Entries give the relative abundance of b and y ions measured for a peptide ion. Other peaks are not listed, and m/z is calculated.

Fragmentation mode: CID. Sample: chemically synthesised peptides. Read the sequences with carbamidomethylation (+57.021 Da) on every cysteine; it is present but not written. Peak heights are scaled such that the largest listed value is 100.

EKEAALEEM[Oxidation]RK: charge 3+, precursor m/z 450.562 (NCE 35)
mz 147.113 intens 1 "y1"
mz 194.097 intens 1 "b3(2+)"
mz 225.628 intens 14 "y3(2+)"
mz 258.145 intens 2 "b2"
mz 265.134 intens 1 "b5(2+)"
mz 290.150 intens 15 "y4(2+)"
mz 303.214 intens 1 "y2"
mz 321.676 intens 1 "b6(2+)"
mz 354.671 intens 4 "y5(2+)"
mz 386.198 intens 2 "b7(2+)"
mz 387.187 intens 3 "b3"
mz 411.213 intens 5 "y6(2+)"
mz 446.731 intens 5 "y7(2+)"
mz 450.249 intens 1 "y3"
mz 458.225 intens 1 "b4"
mz 482.250 intens 25 "y8(2+)"
mz 546.771 intens 100 "y9(2+)"
mz 579.292 intens 4 "y4"
mz 602.287 intens 11 "b10(2+)"
mz 642.346 intens 1 "b6"
mz 708.334 intens 2 "y5"
mz 771.388 intens 1 "b7"
mz 821.419 intens 1 "y6"
mz 892.456 intens 1 "y7"
mz 900.431 intens 1 "b8"

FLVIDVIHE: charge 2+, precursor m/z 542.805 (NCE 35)
mz 249.140 intens 1 "y4(2+)"
mz 261.160 intens 58 "b2"
mz 285.119 intens 6 "y2"
mz 306.653 intens 1 "y5(2+)"
mz 360.228 intens 29 "b3"
mz 363.195 intens 1 "y6(2+)"
mz 398.203 intens 6 "y3"
mz 412.729 intens 7 "y7(2+)"
mz 469.271 intens 6 "y8(2+)"
mz 469.279 intens 6 "b8(2+)"
mz 473.312 intens 10 "b4"
mz 497.272 intens 7 "y4"
mz 588.339 intens 5 "b5"
mz 612.299 intens 33 "y5"
mz 687.408 intens 4 "b6"
mz 725.383 intens 71 "y6"
mz 800.492 intens 4 "b7"
mz 824.451 intens 100 "y7"
mz 937.535 intens 5 "y8"
mz 937.551 intens 5 "b8"

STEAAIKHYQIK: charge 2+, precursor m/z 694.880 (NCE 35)
mz 260.197 intens 13 "y2"
mz 318.130 intens 7 "b3"
mz 388.255 intens 11 "y3"
mz 389.167 intens 15 "b4"
mz 460.204 intens 44 "b5"
mz 465.282 intens 4 "y7(2+)"
mz 501.256 intens 10 "b9(2+)"
mz 536.319 intens 57 "y9(2+)"
mz 551.319 intens 54 "y4"
mz 565.285 intens 32 "b10(2+)"
mz 573.288 intens 30 "b6"
mz 600.840 intens 36 "y10(2+)"
mz 621.828 intens 89 "b11(2+)"
mz 651.364 intens 20 "y11(2+)"
mz 688.378 intens 96 "y5"
mz 701.383 intens 1 "b7"
mz 816.473 intens 100 "y6"
mz 838.442 intens 8 "b8"
mz 929.557 intens 56 "y7"
mz 1000.594 intens 32 "y8"
mz 1001.505 intens 50 "b9"
mz 1071.631 intens 11 "y9"
mz 1129.564 intens 42 "b10"
mz 1200.674 intens 5 "y10"
mz 1242.648 intens 25 "b11"

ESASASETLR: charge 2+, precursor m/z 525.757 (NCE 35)
mz 175.119 intens 4 "y1"
mz 217.082 intens 2 "b2"
mz 288.119 intens 6 "b3"
mz 288.203 intens 6 "y2"
mz 303.166 intens 1 "y5(2+)"
mz 375.151 intens 3 "b4"
mz 382.201 intens 6 "y7(2+)"
mz 389.251 intens 13 "y3"
mz 417.719 intens 13 "y8(2+)"
mz 446.188 intens 8 "b5"
mz 461.235 intens 3 "y9(2+)"
mz 518.293 intens 14 "y4"
mz 533.220 intens 1 "b6"
mz 605.325 intens 100 "y5"
mz 662.263 intens 1 "b7"
mz 676.362 intens 21 "y6"
mz 763.310 intens 12 "b8"
mz 763.394 intens 12 "y7"
mz 834.432 intens 6 "y8"
mz 876.395 intens 1 "b9"
mz 921.464 intens 1 "y9"

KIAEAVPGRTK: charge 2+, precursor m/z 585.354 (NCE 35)
mz 242.186 intens 4 "b2"
mz 248.160 intens 1 "y2"
mz 257.155 intens 1 "b5(2+)"
mz 279.672 intens 1 "y5(2+)"
mz 313.223 intens 4 "b3"
mz 329.206 intens 1 "y6(2+)"
mz 355.216 intens 1 "b7(2+)"
mz 364.724 intens 1 "y7(2+)"
mz 404.262 intens 1 "y3"
mz 429.246 intens 2 "y8(2+)"
mz 442.266 intens 6 "b4"
mz 461.283 intens 6 "y4"
mz 461.777 intens 6 "b9(2+)"
mz 464.764 intens 15 "y9(2+)"
mz 512.301 intens 7 "b10(2+)"
mz 513.303 intens 9 "b5"
mz 521.306 intens 76 "y10(2+)"
mz 558.336 intens 100 "y5"
mz 612.372 intens 34 "b6"
mz 657.404 intens 22 "y6"
mz 709.424 intens 1 "b7"
mz 728.441 intens 28 "y7"
mz 766.446 intens 1 "b8"
mz 857.484 intens 13 "y8"
mz 922.547 intens 2 "b9"
mz 928.521 intens 38 "y9"
mz 1023.595 intens 2 "b10"
mz 1041.605 intens 10 "y10"

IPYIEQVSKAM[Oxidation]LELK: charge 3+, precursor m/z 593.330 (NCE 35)
mz 195.123 intens 1 "y3(2+)"
mz 211.144 intens 4 "b2"
mz 260.197 intens 10 "y2"
mz 325.183 intens 1 "y5(2+)"
mz 360.702 intens 1 "y6(2+)"
mz 374.207 intens 4 "b3"
mz 389.239 intens 1 "y3"
mz 424.749 intens 2 "y7(2+)"
mz 468.265 intens 4 "y8(2+)"
mz 487.292 intens 2 "b4"
mz 502.324 intens 2 "y4"
mz 517.799 intens 4 "y9(2+)"
mz 529.798 intens 2 "b9(2+)"
mz 565.316 intens 3 "b10(2+)"
mz 581.829 intens 6 "y10(2+)"
mz 616.334 intens 2 "b5"
mz 638.834 intens 2 "b11(2+)"
mz 646.350 intens 24 "y11(2+)"
mz 649.359 intens 2 "y5"
mz 695.376 intens 1 "b12(2+)"
mz 702.892 intens 34 "y12(2+)"
mz 720.396 intens 6 "y6"
mz 744.393 intens 3 "b6"
mz 759.897 intens 15 "b13(2+)"
mz 784.424 intens 100 "y13(2+)"
mz 816.439 intens 3 "b14(2+)"
mz 832.950 intens 98 "y14(2+)"
mz 843.461 intens 4 "b7"
mz 848.491 intens 2 "y7"
mz 930.493 intens 1 "b8"
mz 935.523 intens 3 "y8"
mz 1034.591 intens 1 "y9"
mz 1058.588 intens 1 "b9"
mz 1129.625 intens 1 "b10"
mz 1162.650 intens 1 "y10"
mz 1276.661 intens 1 "b11"
mz 1291.693 intens 1 "y11"
mz 1389.745 intens 1 "b12"
mz 1404.777 intens 1 "y12"
mz 1518.787 intens 1 "b13"

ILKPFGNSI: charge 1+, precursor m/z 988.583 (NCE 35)
mz 333.177 intens 1 "y3"
mz 355.270 intens 2 "b3"
mz 390.198 intens 1 "y4"
mz 452.323 intens 1 "b4"
mz 537.267 intens 2 "y5"
mz 599.392 intens 7 "b5"
mz 634.320 intens 100 "y6"
mz 656.413 intens 3 "b6"
mz 762.414 intens 34 "y7"
mz 770.456 intens 7 "b7"
mz 857.488 intens 8 "b8"
mz 875.499 intens 7 "y8"

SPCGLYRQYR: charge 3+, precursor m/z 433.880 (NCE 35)
mz 169.595 intens 1 "y2(2+)"
mz 175.119 intens 1 "y1"
mz 185.092 intens 5 "b2"
mz 311.675 intens 1 "y4(2+)"
mz 338.182 intens 1 "y2"
mz 345.123 intens 2 "b3"
mz 393.206 intens 6 "y5(2+)"
mz 402.144 intens 1 "b4"
mz 417.700 intens 1 "b7(2+)"
mz 449.748 intens 2 "y6(2+)"
mz 466.241 intens 1 "y3"
mz 478.259 intens 36 "y7(2+)"
mz 481.729 intens 1 "b8(2+)"
mz 515.228 intens 1 "b5"
mz 558.274 intens 100 "y8(2+)"
mz 563.261 intens 1 "b9(2+)"
mz 606.801 intens 19 "y9(2+)"
mz 622.342 intens 1 "y4"
mz 678.292 intens 1 "b6"
mz 834.393 intens 1 "b7"
mz 898.489 intens 1 "y6"
mz 962.451 intens 1 "b8"

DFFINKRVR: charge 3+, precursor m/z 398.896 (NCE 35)
mz 175.119 intens 4 "y1"
mz 215.648 intens 1 "y3(2+)"
mz 263.103 intens 8 "b2"
mz 274.187 intens 1 "y2"
mz 279.695 intens 1 "y4(2+)"
mz 336.717 intens 4 "y5(2+)"
mz 393.259 intens 28 "y6(2+)"
mz 410.171 intens 1 "b3"
mz 430.288 intens 1 "y3"
mz 461.251 intens 1 "b7(2+)"
mz 466.793 intens 100 "y7(2+)"
mz 523.255 intens 1 "b4"
mz 540.327 intens 2 "y8(2+)"
mz 558.383 intens 1 "y4"
mz 637.298 intens 1 "b5"
mz 672.426 intens 1 "y5"